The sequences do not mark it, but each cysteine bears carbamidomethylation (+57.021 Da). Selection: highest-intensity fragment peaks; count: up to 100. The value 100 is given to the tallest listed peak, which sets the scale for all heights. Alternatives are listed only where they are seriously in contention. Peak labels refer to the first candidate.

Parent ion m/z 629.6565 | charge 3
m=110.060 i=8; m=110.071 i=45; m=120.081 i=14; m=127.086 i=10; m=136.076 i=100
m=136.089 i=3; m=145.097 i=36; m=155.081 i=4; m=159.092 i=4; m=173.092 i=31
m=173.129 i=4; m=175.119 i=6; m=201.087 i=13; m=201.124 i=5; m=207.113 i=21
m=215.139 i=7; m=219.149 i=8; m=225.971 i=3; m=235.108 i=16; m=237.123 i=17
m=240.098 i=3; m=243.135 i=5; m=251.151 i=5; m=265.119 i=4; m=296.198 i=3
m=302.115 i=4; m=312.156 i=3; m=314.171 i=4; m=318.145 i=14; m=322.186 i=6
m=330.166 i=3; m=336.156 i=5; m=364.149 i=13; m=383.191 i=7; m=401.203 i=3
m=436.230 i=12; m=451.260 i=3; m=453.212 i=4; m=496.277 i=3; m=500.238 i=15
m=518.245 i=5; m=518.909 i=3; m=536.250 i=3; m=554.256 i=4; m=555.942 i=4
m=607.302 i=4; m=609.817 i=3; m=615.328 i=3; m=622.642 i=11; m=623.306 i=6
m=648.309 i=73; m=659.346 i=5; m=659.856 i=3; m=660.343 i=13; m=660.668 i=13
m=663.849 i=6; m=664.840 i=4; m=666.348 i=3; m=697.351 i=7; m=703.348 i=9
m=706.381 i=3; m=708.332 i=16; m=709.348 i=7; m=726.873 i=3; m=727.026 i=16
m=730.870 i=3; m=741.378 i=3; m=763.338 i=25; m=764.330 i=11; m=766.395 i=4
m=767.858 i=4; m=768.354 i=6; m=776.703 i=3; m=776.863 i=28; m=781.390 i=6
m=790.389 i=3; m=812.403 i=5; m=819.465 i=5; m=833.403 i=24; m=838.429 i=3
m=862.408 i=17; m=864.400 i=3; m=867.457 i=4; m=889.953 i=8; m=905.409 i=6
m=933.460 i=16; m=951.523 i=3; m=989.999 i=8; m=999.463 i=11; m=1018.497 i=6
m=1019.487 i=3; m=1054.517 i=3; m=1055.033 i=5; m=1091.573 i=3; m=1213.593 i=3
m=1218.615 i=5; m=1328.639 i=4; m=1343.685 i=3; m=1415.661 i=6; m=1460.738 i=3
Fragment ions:
imm. H	110.071
imm. F	120.081
imm. Y	136.076
y2-NH3++	136.089
y1	175.119
a2	219.149
y10++	615.328
y11++	663.849
y6	706.381
b12++	708.332
y14-NH3++	812.403
y7	819.465
b12	1415.661
What it could be:
  FVQADPCHLLAYSPLR, fairly high, 90%
Theoretical neutral mass: 1885.9509 Da
Explained intensity: 23%
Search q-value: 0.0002
Observed mass: 1885.948 Da
Stretches of unproven order: F1-D5, C7-L9, A11-Y12, S13-L15

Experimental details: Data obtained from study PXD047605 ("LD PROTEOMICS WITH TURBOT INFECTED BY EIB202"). Species: Scophthalmus maximus. Conditions of this sample: material: liver lipid droplets; time: 48 hours post-injection; treatment: PBS injection (control). Proteins were cut into peptides with trypsin. MS2 spectra: HCD, acquired on Q Exactive HF.